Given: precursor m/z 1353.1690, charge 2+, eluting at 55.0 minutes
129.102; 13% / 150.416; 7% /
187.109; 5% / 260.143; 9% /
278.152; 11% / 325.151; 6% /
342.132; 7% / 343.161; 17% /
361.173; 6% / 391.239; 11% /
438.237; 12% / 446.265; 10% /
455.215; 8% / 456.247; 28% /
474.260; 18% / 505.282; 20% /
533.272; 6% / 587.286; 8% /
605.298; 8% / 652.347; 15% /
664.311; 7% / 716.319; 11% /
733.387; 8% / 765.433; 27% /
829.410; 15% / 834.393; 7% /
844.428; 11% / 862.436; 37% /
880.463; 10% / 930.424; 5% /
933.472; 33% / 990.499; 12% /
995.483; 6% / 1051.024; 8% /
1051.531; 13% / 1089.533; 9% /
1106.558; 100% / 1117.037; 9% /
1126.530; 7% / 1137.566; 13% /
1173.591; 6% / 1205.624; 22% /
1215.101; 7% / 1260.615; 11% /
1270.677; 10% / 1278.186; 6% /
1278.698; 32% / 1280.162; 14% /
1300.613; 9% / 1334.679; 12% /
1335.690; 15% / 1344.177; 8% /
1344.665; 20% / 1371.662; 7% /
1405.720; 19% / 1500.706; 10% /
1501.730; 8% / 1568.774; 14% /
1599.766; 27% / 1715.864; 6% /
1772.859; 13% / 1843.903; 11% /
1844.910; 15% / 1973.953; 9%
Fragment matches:
* 278.152 = y2
* 391.239 = y3
* 505.282 = y4
* 652.347 = y5
* 765.433 = y6
* 880.463 = y7
* 1106.558 = y9
* 1205.624 = y10
* 1334.679 = y11
* 1405.720 = y12
* 1568.774 = y13
* 1715.864 = y14
* 1772.859 = y15
* 1843.903 = y16
* 1051.024 = y18²⁺
* 187.109 = b2
* 361.173 = b4
* 474.260 = b5
* 605.298 = b6
* 733.387 = b7
* 862.436 = b8
* 933.472 = b9
* 990.499 = b10
* 1137.566 = b11
* 1300.613 = b12
* 1371.662 = b13
* 1500.706 = b14
* 1599.766 = b15
* 129.102 = y1-H2O
* 260.143 = y2-H2O
* 1089.533 = y9-NH3
* 343.161 = b4-H2O
* 456.247 = b5-H2O
* 587.286 = b6-H2O
* 844.428 = b8-H2O
* 446.265 = a5
* 1344.177 = parent-H2O²⁺
* 1344.665 = parent-NH3²⁺
* 342.132 = PED internal
* 455.215 = EVPE internal
* 1051.531 = y18²⁺+i
* 1335.690 = y11+i
* 1844.910 = y16+i
First choice: SVSSIMKEAGFYAEVPEDLFNLMK - 0.99
PTMs: none; Theoretical neutral mass: 2704.3128 Da; Mass error: +3.9 ppm; Intensity explained: 77%; Cleavages seen: 19 of 23; Protein match: Small ribosomal subunit protein uS15 (rps15, Q6LWX5); Residues: 70-93; Organism: Methanococcus maripaludis; Measured neutral mass: 2704.323 Da; Order not shown by the fragments: S1-V2, P16-E17, M23-K24

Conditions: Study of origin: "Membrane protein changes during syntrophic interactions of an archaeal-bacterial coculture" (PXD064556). Species in the dataset: Nitratidesulfovibrio vulgaris str. Hildenborough and Methanococcus maripaludis S2. Conditions of this sample: treatment: monoculture; material: whole cells; medium: CCMA medium, anaerobic, 37 °C; time: stationary phase. Proteolysis was carried out with trypsin. Tandem mass spectra were obtained on Orbitrap Exploris 480 by means of HCD fragmentation.